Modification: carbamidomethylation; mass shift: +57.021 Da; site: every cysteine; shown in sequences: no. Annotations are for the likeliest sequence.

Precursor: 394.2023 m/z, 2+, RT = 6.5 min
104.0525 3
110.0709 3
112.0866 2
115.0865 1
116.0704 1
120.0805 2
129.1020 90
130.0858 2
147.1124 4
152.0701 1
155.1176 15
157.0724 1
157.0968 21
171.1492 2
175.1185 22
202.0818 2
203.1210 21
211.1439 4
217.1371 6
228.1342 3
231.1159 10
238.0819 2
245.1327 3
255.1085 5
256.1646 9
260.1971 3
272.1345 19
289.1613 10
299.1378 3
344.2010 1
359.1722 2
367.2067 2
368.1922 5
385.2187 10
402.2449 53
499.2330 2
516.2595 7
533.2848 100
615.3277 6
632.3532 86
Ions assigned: none made
Top candidate: no reliable match
Precursor neutral mass: 786.390 Da

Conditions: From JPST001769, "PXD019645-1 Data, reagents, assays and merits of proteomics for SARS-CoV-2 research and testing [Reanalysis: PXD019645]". Cleavage enzyme: trypsin. For these measurements the instrument was Orbitrap Fusion Lumos.